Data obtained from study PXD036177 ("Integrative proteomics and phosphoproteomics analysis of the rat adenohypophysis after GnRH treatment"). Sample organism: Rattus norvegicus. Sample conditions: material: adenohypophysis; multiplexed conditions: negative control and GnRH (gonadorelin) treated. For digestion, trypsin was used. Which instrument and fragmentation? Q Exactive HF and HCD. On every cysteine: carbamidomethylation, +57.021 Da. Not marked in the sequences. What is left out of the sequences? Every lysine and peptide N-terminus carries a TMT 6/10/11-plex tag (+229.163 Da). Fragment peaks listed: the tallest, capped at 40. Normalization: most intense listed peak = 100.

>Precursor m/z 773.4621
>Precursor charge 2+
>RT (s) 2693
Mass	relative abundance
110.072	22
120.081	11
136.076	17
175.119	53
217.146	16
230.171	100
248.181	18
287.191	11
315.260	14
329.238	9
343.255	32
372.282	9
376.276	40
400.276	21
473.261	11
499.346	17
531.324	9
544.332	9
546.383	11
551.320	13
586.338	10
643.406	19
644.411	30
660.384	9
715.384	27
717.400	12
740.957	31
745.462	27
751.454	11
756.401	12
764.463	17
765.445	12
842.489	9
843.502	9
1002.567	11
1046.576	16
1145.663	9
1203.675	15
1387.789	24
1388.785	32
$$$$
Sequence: LSNVSLTGLGTVR
ID confidence: high
PTMs: only the fixed ones; Molecular formula: C64[13C]4H121N18[15N]O21; Theoretical neutral mass: 1544.9089 Da; Precursor mass error: +0.5 ppm; Bond coverage: 4 of 12; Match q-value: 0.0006; Observed mass: 1544.910 Da
Peak labels: 230.171 is cleaved tag, 175.119 is y(1), 343.255 is b(1), 643.406 is b(4), 764.463 is precursor-H2O++, 1203.675 is y(12), 315.260 is a(1), 544.332 is b(3)
Looks chimeric with: GLVGFGAGNVAVVR (2+, m/z 772.96): 400.276 is b(2), 499.346 is b(3), 842.489 is y(9), 1002.567 is b(9), 1046.576 is y(11)